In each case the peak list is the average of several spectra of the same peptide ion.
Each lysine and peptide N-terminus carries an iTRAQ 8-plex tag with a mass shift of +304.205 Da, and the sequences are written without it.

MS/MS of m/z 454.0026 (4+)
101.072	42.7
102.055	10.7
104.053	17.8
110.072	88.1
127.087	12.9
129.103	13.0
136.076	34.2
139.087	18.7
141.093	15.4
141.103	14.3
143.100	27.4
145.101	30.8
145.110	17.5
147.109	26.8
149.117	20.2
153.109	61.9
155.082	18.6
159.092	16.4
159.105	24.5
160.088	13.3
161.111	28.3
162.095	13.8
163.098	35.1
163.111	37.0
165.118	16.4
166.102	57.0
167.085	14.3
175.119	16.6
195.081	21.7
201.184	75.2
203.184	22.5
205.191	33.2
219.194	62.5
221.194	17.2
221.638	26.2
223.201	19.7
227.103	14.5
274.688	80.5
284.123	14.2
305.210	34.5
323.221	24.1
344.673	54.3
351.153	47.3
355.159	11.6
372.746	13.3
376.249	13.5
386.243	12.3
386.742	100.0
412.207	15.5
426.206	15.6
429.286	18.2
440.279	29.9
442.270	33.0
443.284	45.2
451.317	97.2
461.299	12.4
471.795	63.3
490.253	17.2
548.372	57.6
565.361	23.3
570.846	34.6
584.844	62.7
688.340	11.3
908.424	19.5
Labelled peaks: y1 (451.317), y2 (565.361), b1 (442.270), b1^2 (221.638), b3 (688.340), b3^2 (344.673), b4^2 (426.206), b5 (908.424), imm(Q) (101.072), imm(M) (104.053), imm(H) (110.072), imm(Y) (136.076), whole tag (305.210)
Call: HMDYGVQINK
Confidence: 99%
Calculated mass: 1811.9814 Da | Share of listed intensity explained: 25% | Bonds covered: 6 of 9 | From protein: Ribonucleoside-diphosphate reductase 1 subunit alpha (nrdA, P00452) | Location: 332-341 | Species: Escherichia coli

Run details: The sample was sourced from Escherichia coli. Fragmentation type: HCD.